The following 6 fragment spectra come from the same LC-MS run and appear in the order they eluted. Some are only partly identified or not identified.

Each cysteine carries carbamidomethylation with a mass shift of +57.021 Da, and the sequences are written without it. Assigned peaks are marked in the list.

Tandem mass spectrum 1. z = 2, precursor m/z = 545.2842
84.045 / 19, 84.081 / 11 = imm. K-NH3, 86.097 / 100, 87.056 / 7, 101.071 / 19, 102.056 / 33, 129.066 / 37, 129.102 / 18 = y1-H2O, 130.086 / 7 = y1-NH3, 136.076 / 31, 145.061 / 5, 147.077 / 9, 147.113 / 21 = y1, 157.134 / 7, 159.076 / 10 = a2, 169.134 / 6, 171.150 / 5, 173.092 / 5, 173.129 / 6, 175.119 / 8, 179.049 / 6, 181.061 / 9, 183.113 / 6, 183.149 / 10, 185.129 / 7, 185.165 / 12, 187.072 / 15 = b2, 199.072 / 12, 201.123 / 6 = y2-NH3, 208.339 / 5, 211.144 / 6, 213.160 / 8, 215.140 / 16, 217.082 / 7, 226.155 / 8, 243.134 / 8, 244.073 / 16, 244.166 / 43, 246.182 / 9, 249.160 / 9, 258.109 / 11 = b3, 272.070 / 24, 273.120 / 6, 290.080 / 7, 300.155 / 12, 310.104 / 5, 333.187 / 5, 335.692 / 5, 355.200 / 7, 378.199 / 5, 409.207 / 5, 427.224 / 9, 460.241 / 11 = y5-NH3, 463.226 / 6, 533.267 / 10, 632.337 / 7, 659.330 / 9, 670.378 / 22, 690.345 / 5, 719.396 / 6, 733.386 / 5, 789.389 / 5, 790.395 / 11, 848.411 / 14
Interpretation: DAAAAAAAASTAK (prob. 0.40)

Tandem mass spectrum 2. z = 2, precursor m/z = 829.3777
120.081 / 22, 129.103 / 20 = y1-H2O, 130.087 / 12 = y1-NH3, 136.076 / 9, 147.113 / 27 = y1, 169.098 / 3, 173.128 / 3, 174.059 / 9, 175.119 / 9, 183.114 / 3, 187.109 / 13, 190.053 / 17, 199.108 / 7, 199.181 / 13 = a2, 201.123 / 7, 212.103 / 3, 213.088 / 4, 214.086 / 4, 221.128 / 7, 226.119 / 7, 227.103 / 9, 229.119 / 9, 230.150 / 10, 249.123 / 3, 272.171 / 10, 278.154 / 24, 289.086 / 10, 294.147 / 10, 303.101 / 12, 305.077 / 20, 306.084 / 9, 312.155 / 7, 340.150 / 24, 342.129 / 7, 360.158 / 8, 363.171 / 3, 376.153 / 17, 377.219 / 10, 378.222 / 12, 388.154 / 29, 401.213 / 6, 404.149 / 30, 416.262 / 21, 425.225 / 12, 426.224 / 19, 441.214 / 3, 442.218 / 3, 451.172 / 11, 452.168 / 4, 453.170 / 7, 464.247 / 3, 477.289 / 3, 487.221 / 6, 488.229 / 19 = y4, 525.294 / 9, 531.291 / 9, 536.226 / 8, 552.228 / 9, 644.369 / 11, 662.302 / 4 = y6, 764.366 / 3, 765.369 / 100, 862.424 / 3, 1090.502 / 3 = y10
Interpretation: LLDPEDVDVSSPDEK (prob. 0.30)

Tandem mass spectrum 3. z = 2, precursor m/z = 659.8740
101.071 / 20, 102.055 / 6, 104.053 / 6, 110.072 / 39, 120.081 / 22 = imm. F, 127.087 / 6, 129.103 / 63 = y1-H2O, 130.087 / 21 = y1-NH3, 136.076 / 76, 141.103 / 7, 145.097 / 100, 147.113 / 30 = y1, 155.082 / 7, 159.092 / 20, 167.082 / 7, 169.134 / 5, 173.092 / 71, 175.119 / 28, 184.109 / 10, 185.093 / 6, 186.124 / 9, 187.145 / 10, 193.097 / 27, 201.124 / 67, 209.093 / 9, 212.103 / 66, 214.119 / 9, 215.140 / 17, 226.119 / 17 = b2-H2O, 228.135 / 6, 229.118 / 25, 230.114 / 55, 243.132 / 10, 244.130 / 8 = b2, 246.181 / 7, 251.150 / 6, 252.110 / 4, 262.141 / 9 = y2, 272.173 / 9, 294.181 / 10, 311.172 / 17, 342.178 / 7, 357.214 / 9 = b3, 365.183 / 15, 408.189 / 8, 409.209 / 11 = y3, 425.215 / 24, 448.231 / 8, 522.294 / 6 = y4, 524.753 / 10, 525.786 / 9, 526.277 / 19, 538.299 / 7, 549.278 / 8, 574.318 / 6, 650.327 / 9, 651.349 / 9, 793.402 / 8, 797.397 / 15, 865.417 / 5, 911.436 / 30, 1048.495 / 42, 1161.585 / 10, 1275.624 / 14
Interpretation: DKLNNLVLFDK (prob. 0.85)
Molecular formula: C60H99N15O18
Probably co-isolated: TAGYPNVNIHNFTTSWR [z=3] - b2 173.092, y1 175.119, b3 230.114, y3 448.231, y4 549.278, y5 650.327, y6 797.397, y7 911.436, y8 1048.495, y9 1161.585, y10 1275.624

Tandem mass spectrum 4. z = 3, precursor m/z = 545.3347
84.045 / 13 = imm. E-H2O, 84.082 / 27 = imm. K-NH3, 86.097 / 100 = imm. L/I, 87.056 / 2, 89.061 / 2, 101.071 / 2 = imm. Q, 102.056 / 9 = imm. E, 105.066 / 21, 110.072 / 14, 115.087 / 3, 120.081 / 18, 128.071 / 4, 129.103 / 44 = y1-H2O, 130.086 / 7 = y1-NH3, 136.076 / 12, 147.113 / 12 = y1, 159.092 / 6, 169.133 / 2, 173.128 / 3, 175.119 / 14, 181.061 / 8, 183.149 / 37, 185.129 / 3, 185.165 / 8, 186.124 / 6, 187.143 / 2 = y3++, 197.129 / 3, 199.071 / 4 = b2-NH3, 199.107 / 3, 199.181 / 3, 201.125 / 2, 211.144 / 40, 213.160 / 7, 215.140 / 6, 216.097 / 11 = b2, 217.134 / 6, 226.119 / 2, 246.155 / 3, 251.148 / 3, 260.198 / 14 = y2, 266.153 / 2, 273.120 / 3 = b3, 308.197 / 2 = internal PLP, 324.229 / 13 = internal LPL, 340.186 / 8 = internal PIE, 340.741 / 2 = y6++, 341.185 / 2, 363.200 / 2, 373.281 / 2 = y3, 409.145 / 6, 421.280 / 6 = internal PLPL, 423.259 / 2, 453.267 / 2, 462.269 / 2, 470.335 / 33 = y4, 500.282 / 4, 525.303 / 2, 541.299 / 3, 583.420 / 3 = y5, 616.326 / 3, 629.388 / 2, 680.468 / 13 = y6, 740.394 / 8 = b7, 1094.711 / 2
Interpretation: SQGKPIELTPLPLLK (prob. 0.99)
Molecular formula: C76H132N18O21

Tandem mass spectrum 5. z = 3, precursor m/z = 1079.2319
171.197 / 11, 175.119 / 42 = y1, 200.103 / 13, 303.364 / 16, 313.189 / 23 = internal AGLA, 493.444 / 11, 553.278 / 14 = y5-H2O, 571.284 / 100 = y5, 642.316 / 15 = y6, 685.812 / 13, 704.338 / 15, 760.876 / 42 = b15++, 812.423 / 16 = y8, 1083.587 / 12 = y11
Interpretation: IPAGQVSHQLGSVMDLFTTGLSLAGLAPPSDR (prob. 0.60)

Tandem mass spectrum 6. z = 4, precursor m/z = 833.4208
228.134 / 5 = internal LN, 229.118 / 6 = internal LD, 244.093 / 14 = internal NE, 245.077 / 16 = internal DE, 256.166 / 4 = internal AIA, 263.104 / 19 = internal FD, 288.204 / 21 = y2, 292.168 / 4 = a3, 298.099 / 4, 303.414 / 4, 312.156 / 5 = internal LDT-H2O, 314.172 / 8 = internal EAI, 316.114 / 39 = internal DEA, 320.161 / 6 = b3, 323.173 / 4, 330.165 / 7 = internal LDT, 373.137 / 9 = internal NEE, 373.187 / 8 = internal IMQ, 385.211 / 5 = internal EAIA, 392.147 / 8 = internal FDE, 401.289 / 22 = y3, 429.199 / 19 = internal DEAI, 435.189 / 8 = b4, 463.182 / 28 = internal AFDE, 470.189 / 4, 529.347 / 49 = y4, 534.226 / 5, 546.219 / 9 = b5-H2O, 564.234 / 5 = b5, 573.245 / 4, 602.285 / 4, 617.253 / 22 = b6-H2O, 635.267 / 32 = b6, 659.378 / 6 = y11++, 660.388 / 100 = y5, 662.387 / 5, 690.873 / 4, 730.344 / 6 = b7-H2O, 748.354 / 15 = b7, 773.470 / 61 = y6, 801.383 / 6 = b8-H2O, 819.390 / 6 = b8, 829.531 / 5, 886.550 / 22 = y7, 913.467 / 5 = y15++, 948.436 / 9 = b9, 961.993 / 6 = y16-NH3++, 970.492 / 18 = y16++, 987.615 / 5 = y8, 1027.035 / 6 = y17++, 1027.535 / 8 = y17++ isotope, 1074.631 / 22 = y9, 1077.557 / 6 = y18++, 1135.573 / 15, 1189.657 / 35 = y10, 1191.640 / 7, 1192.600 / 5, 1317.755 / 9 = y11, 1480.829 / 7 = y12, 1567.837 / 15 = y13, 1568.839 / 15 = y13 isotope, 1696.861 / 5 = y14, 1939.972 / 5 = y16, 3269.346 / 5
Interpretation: TAFDEAIAELDTLNEESYKDSTLIMQLLR via the M+1 peak (prob. 0.90)
Molecular formula: C145H233N35O52S

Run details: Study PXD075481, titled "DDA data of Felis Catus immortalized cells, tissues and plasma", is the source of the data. Taxonomy: Felis catus. Experimental condition: material: brain tissue; health: healthy. Peptides were produced with trypsin as the protease. The spectra come from Q Exactive HF, and fragmentation was by HCD.